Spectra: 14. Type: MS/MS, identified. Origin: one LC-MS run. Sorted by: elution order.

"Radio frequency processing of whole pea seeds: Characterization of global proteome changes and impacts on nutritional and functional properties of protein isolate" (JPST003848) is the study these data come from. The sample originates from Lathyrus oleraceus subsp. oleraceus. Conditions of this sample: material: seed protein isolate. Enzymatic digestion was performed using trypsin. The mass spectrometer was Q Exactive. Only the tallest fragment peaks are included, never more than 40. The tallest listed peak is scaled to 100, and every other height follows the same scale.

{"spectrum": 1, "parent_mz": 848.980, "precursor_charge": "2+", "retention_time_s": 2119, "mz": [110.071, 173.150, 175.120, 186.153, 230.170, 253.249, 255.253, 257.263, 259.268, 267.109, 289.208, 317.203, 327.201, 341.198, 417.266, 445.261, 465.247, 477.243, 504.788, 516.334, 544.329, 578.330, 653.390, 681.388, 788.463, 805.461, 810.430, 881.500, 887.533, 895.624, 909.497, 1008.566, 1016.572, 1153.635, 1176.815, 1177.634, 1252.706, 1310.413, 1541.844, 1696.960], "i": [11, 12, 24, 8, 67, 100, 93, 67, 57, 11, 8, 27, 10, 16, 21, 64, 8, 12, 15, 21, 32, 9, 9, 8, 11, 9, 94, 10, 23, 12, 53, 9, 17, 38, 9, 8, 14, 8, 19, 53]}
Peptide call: (+229.16)-SQVHEVVLVGGSTR
Posterior probability: 0.99
Elemental formula: C70[13C]4H126N21[15N]O23 | Calculated monoisotopic mass: 1695.9471 Da
Assignments: b5 (810.430), cleaved tag (230.170), b2 (445.261), b6 (909.497), p (1696.960), y11 (1153.635), b3 (544.329), b1 (317.203), y1 (175.120), y9 (887.533), a3 (516.334), a2 (417.266), y10 (1016.572), b7 2+ (504.788), y12 (1252.706), y5 (477.243), int HE (267.109), y8 (788.463), immonium H (110.071), int LVGG (327.201), a6 (881.500), a4 (653.390), b7 (1008.566), int VHEV (465.247), b4 (681.388), a1 (289.208)

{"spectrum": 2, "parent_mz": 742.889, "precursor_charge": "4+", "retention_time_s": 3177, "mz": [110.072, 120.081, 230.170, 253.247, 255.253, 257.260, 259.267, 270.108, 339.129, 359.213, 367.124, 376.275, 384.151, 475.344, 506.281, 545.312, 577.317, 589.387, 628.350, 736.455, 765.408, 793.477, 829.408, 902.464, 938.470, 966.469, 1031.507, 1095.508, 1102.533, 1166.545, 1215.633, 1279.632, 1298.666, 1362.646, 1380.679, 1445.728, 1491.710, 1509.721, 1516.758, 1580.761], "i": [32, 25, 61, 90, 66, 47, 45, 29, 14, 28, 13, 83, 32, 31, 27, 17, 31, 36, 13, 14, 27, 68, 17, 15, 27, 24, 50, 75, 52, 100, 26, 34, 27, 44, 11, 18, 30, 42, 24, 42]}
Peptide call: (+229.16)-SVEM(+15.99)HHEALTEALPGDNVGFNVK(+229.16)
Posterior probability: 0.99
Elemental formula: C124[13C]8H208N32[15N]2O41S | Calculated monoisotopic mass: 2967.5166 Da
Assignments: b8 (1166.545), y1 (376.275), b7 (1095.508), y5 (793.477), cleaved tag (230.170), b7-CH4SO (1031.507), b12 (1580.761), b11 (1509.721), y3 (589.387), b9 (1279.632), int PGDN (384.151), immonium H (110.072), y2 (475.344), b11-H2O (1491.710), int PGD (270.108), b5-CH4SO (765.408), a6 (938.470), b9-CH4SO (1215.633), immonium F (120.081), b6 (966.469), b12-CH4SO (1516.758), b11-CH4SO (1445.728), b3 (545.312), b5 (829.408), b6-CH4SO (902.464), y4 (736.455), b4-CH4SO (628.350), b10 (1380.679)

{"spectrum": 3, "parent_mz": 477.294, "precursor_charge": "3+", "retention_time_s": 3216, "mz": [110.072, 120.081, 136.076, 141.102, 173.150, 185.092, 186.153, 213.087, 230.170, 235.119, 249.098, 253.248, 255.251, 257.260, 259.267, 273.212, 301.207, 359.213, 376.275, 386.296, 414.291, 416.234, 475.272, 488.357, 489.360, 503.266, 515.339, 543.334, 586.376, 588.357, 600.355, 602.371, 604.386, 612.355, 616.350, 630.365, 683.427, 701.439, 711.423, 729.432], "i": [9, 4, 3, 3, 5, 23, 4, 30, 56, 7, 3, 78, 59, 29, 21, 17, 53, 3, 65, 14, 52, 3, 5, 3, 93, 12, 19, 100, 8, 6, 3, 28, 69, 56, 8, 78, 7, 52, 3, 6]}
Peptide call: (+229.16)-AIESVPDLK(+229.16)
Posterior probability: 0.99
Elemental formula: C59[13C]8H114N12[15N]2O19 | Calculated monoisotopic mass: 1428.8594 Da | Source protein: 60S ribosomal protein L6-3 (KIW84_071380, A0A9D4VIN0) | Position in protein: 205-213
Assignments: b3 (543.334), y2 (489.360), b4 (630.365), y3 (604.386), y1 (376.275), cleaved tag (230.170), b4-H2O (612.355), b1 (301.207), y4 (701.439), b2 (414.291), int PD (213.087), a4 (602.371), int PD-CO (185.092), a3 (515.339), a1 (273.212), a2 (386.296), y3-H2O (586.376), y4-H2O (683.427), b5 (729.432), b5-H2O (711.423)

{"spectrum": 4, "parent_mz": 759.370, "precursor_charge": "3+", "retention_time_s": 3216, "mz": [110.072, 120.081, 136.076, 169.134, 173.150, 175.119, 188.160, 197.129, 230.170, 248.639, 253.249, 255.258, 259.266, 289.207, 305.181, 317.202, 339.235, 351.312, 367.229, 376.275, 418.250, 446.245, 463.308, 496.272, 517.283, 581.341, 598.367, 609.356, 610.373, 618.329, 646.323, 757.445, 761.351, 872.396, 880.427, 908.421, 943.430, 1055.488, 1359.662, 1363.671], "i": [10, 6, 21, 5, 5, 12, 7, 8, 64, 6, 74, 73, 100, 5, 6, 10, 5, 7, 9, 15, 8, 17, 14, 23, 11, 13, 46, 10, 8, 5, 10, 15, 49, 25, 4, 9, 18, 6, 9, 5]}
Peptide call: [+229.1629]-HEIC[+45.9877]NAYTELNDPVVQR
Posterior probability: 0.90
Source protein: Lysine--tRNA ligase (KIW84_014071, A0A9D5GYN3) | Position in protein: 511-527
Assignments: cleaved tag (230.170), y5 (598.367), b5 (872.396), b2 (496.272), immonium Y (136.076), b6 (943.430), y5-NH3 (581.341), y1 (175.119), b3 (609.356), immonium H (110.072), b1 (367.229), b3 2+ (305.181), b2 2+ (248.639), a1 (339.235)
Looks chimeric with: (+229.16)-SEAEDFFSK(+229.16), charge 2, m/z 759.40; its peaks: y1 (376.275), b2 (446.245), y2 (463.308), b3 (517.283), y3 (610.373), b4 (646.323), y4 (757.445), b5 (761.351), b6 (908.421), b7 (1055.488)

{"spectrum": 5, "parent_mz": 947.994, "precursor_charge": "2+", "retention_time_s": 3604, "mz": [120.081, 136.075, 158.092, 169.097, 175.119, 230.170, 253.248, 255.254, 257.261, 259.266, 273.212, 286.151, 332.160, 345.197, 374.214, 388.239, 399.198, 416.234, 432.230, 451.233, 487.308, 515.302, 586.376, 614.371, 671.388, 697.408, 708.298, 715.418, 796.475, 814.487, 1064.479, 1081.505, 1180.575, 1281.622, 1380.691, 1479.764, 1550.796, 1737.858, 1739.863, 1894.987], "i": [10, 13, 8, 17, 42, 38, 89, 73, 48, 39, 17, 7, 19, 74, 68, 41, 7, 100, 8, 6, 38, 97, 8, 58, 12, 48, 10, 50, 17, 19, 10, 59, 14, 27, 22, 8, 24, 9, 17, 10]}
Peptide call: (+229.16)-DAVVTVPAYFNDAQR
Posterior probability: 0.99
Elemental formula: C82[13C]4H132N21[15N]O26 | Calculated monoisotopic mass: 1893.9788 Da
Assignments: b2 (416.234), b3 (515.302), b1 (345.197), y3 (374.214), y9 (1081.505), b4 (614.371), b5 (715.418), b5-H2O (697.408), y1 (175.119), a2 (388.239), a3 (487.308), cleaved tag (230.170), y11 (1281.622), y14 (1550.796), y12 (1380.691), b6 (814.487), int PAY (332.160), b6-H2O (796.475), int PA (169.097), y10 (1180.575), immonium Y (136.075), p (1894.987), immonium F (120.081), y9-NH3 (1064.479), int PAYFND (708.298), a4 (586.376), y13 (1479.764), y1-NH3 (158.092), y2-NH3 (286.151)

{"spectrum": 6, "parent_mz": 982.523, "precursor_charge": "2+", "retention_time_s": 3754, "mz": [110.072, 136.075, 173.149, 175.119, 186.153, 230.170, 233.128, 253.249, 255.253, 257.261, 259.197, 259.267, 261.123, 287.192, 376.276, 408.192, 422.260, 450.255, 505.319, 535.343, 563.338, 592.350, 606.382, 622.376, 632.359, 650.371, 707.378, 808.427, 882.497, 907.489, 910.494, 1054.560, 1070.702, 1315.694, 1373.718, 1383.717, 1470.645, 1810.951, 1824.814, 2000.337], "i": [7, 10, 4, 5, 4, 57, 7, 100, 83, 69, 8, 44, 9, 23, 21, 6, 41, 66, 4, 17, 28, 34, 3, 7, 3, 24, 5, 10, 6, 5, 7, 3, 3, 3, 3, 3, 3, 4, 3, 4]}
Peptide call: (+229.16)-GYISPYFVTDSEK(+229.16)
Posterior probability: 0.99
Elemental formula: C86[13C]8H140N16[15N]2O27 | Calculated monoisotopic mass: 1963.0344 Da
Assignments: b2 (450.255), cleaved tag (230.170), a2 (422.260), y3 (592.350), b3 (563.338), b4 (650.371), b1 (287.192), y1 (376.276), a3 (535.343), y5 (808.427), immonium Y (136.075), int PY (261.123), a1 (259.197), a4 (622.376), int PY-CO (233.128), b6 (910.494), int PYF (408.192), a6 (882.497), y4 (707.378), y6 (907.489), y2 (505.319), y7 (1054.560), b4-H2O (632.359)

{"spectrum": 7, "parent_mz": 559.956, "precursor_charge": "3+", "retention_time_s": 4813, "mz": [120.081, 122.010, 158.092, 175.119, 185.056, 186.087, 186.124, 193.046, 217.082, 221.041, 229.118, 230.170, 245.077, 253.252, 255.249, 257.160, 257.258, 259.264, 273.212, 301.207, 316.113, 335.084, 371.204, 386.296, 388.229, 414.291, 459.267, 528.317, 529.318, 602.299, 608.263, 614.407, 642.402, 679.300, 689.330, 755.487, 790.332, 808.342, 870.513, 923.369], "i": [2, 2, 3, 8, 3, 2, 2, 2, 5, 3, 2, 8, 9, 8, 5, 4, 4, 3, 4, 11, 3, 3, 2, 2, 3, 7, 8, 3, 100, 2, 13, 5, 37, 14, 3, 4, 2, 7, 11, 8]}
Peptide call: [+229.1629]-AIDLIDEAC[+45.9877]ANVR
Posterior probability: 0.90
Source protein: Chaperone protein ClpB1 (KIW84_041651, A0A9D4XAN9) | Position in protein: 391-403
Assignments: b3 (529.318), b4 (642.402), y6 (679.300), y5 (608.263), b6 (870.513), b1 (301.207), int DE (245.077), y1 (175.119), y4 (459.267), y8 (923.369), cleaved tag (230.170), y7 (808.342), b2 (414.291), int DE-CO (217.082), a4 (614.407), y2-NH3 (257.160), a1 (273.212), b5 (755.487), int C[+45.9877]AN (335.084), int DEA (316.113), y1-NH3 (158.092), int AC[+45.9877] (221.041), y12 2+ (689.330), y3 (388.229), int AN (186.087), y3-NH3 (371.204), int ID (229.118), a2 (386.296), y7-H2O (790.332), int AC[+45.9877]-CO (193.046)

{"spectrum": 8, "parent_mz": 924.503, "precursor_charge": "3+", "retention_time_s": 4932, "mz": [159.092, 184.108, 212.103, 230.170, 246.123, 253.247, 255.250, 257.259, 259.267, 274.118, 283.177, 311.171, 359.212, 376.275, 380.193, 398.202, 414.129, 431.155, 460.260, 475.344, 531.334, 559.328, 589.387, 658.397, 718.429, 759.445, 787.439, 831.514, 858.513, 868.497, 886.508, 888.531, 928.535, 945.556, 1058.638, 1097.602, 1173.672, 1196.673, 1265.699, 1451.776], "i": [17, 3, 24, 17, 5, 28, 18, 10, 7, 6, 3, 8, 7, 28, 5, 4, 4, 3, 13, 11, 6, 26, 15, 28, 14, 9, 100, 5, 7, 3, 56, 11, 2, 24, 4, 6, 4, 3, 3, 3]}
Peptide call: (+229.16)-ETVVEVPNVSWEDIGGLENVK(+229.16)
Posterior probability: 0.99
Elemental formula: C118[13C]8H201N27[15N]2O40 | Calculated monoisotopic mass: 2770.4795 Da | Source protein: AAA ATPase cdc48 (KIW84_057755, A0A9D5ALG7) | Position in protein: 137-157
Assignments: b5 (787.439), b6 (886.508), b4 (658.397), y1 (376.275), b3 (559.328), y7 (945.556), int PN (212.103), cleaved tag (230.170), immonium W (159.092), y3 (589.387), y4 (718.429), b2 (460.260), y6 (888.531), y2 (475.344), a5 (759.445), int VPN (311.171), a6 (858.513), b1 (359.212), int SW (274.118), b8 (1097.602), a3 (531.334), int SW-CO (246.123), y5 (831.514), y9 (1173.672), y8 (1058.638), int PNVS (398.202), b9 (1196.673), int WED (431.155), int PN-CO (184.108), b6-H2O (868.497), b10-H2O (1265.699), b11-H2O (1451.776), y7-NH3 (928.535)

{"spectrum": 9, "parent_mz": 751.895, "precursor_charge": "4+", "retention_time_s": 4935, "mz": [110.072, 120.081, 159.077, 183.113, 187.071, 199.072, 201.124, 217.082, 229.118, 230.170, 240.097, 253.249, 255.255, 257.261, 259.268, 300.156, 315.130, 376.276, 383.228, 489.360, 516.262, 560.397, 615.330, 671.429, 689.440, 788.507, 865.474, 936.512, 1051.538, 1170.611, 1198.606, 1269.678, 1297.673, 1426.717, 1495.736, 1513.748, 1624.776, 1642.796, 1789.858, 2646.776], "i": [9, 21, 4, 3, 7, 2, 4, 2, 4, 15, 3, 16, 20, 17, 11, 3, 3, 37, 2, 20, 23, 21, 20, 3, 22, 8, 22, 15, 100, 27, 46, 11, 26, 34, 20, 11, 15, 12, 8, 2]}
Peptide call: (+229.16)-NGDVHLADFVESEFLGEQVEAIK(+229.16)
Posterior probability: 0.99
Elemental formula: C129[13C]8H212N30[15N]2O43 | Calculated monoisotopic mass: 3003.5595 Da | Source protein: Ferritin (KIW84_021039, A0A9D4Y7B2) | Position in protein: 236-258
Assignments: b8 (1051.538), b9 (1198.606), y1 (376.276), b11 (1426.717), a9 (1170.611), b10 (1297.673), b3 (516.262), y4 (689.440), b6 (865.474), immonium F (120.081), y3 (560.397), y2 (489.360), b4 (615.330), b12-H2O (1495.736), b13-H2O (1624.776), cleaved tag (230.170), b7 (936.512), b13 (1642.796), a10 (1269.678), b12 (1513.748), immonium H (110.072), b14 (1789.858), y5 (788.507), int AD (187.071), int VE-CO (201.124), int AD-CO (159.077), int VE (229.118), int LAD (300.156), int GEQ (315.130), y4-H2O (671.429), b2-H2O (383.228), int ES-H2O (199.072), int ES (217.082)

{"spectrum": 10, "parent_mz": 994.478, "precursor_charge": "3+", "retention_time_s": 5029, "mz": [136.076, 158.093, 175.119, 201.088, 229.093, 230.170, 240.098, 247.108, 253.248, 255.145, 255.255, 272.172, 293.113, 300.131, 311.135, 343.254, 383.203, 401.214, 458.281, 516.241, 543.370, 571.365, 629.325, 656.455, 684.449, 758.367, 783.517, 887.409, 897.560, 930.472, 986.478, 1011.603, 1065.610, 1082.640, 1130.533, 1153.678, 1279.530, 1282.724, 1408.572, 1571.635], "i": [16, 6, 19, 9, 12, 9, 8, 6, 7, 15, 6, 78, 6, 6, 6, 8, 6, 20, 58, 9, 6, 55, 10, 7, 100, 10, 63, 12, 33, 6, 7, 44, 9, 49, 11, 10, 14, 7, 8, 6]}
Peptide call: [+229.1629]-IDILVNNAAEQYEC[+45.9877]GSVEEIDEPR
Posterior probability: 0.90
Source protein: NADPH-dependent aldehyde reductase 1 (KIW84_030484, A0A9D4XPH4) | Position in protein: 127-150
Assignments: b4 (684.449), y2 (272.172), b5 (783.517), b2 (458.281), b3 (571.365), b8 (1082.640), b7 (1011.603), b6 (897.560), y3 (401.214), y1 (175.119), immonium Y (136.076), y2-NH3 (255.145), y11 (1279.530), y7 (887.409), int NN (229.093), y10 (1130.533), b9 (1153.678), y5 (629.325), y6 (758.367), cleaved tag (230.170), b8-NH3 (1065.610), int AE (201.088), y4 (516.241), y12 (1408.572), b1 (343.254), a4 (656.455), b10 (1282.724), y8 (986.478), int NNA (300.131), int YE (293.113), y3-H2O (383.203), a3 (543.370), y1-NH3 (158.093), y13 (1571.635)

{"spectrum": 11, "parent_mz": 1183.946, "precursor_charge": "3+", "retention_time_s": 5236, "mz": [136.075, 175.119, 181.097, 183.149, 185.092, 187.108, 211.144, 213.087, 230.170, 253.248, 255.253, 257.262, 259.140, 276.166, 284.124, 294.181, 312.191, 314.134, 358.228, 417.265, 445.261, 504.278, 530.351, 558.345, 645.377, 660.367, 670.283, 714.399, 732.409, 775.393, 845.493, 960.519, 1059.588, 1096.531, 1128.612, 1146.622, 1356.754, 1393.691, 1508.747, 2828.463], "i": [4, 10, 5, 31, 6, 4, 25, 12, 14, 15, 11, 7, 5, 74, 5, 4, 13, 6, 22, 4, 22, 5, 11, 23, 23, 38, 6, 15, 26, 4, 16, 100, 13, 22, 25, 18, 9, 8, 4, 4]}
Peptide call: (+229.16)-QSISSLDVSPIPLTPDYGGPTVSYADGVLDTR
Posterior probability: 0.99
Elemental formula: C154[13C]4H250N37[15N]O54 | Calculated monoisotopic mass: 3548.8089 Da
Assignments: b7 (960.519), y2 (276.166), y6 (660.367), int PI-CO (183.149), b5 (732.409), int PI (211.144), b9-H2O (1128.612), b3 (558.345), b4 (645.377), b1 (358.228), b2 (445.261), y10 (1096.531), b9 (1146.622), b6 (845.493), b5-H2O (714.399), cleaved tag (230.170), int PLT (312.191), b8 (1059.588), int PD (213.087), a3 (530.351), y1 (175.119), b11 (1356.754), y13 (1393.691), int SP (185.092), int TPD (314.134), y4 (504.278), y2-NH3 (259.140), int VS (187.108), a2 (417.265), int PLT-H2O (294.181), y7 (775.393), immonium Y (136.075)

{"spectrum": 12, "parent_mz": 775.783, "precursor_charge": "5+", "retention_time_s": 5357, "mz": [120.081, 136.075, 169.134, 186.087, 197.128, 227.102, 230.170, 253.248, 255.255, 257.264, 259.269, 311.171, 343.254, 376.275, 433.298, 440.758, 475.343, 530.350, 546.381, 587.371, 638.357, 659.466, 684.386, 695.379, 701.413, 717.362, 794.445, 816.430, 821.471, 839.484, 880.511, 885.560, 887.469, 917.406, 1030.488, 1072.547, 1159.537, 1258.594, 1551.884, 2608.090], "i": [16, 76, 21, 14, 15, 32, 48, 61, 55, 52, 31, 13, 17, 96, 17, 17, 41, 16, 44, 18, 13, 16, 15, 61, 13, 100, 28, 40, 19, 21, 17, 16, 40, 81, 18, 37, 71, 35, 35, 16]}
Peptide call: [+229.1629]-AEATDVANAVLDGTDC[+45.9877]VM[+15.9949]LSGESAAGSYPELAVK[+229.1629]
Posterior probability: 0.90
Source protein: Pyruvate kinase (KIW84_011328, A0A9D4YNY4) | Position in protein: 313-346
Assignments: b5 (717.362), y1 (376.275), immonium Y (136.075), cleaved tag (230.170), y3 (546.381), y2 (475.343), b6 (816.430), b7 (887.469), b9 (1072.547), int PE (227.102), y6 (885.560), y4 (659.466), int AN (186.087)

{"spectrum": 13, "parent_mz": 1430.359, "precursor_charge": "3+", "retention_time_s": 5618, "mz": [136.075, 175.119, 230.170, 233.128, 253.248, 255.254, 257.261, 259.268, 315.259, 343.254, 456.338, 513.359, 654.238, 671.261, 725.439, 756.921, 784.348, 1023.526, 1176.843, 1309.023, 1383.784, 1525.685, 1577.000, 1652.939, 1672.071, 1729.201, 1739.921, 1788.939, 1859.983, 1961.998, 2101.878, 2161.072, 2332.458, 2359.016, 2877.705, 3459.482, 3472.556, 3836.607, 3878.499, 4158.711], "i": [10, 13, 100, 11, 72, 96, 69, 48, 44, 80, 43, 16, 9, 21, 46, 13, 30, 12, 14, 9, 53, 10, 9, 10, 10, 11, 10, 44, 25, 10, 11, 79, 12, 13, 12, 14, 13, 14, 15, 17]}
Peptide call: [+229.1629]-LIGPDGK[+229.1629]EDEFEAADDVYILDAAENAGVELPYSC[+45.9877]R
Posterior probability: 0.90
Source protein: Ferredoxin (KIW84_074410, A0A9D4VU09) | Position in protein: 65-99
Assignments: cleaved tag (230.170), b1 (343.254), b16 (2161.072), b9 (1383.784), b5 (725.439), a1 (315.259), b12 (1788.939), b2 (456.338), y6 (784.348), b13 (1859.983), y5 (671.261), b3 (513.359), y1 (175.119), b10 2+ (756.921), b15 2+ (1023.526), immonium Y (136.075), y14 (1525.685), y5-NH3 (654.238)

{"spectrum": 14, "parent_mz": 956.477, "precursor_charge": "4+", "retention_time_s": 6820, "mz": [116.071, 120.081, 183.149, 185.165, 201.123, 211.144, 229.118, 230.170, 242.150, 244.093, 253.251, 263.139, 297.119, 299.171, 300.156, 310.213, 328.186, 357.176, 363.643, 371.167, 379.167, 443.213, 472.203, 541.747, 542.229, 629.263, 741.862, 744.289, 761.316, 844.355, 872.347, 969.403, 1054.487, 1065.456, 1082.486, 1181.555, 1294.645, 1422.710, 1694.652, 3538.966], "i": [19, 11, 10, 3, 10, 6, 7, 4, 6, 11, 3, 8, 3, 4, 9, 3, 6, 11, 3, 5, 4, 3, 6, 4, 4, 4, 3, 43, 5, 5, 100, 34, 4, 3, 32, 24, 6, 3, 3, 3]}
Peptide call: [+229.1629]-C[+45.9877]YSDQPLVIQGAGAGNDTTAAGVLADIVDIQDLFP
Posterior probability: 0.90
Source protein: Homoserine dehydrogenase (KIW84_053268, A0A9D4WQ07) | Position in protein: 389-423
Assignments: b5 (872.347), b4 (744.289), b6 (969.403), b7 (1082.486), b8 (1181.555), y1 (116.071), immonium F (120.081), int DIQ (357.176), int DQ (244.093), int PL-CO (183.149), int DI-CO (201.123), int LAD (300.156), y2 (263.139), int DI (229.118), int DIQD (472.203), int PL (211.144), b9 (1294.645), int IQ (242.150), int DIV (328.186), a5 (844.355), b3 (629.263), int IQG (299.171), a7 (1054.487), b2 (542.229), b1 (379.167), cleaved tag (230.170), b10 (1422.710), b7-NH3 (1065.456), int PLV (310.213), int DIVD (443.213)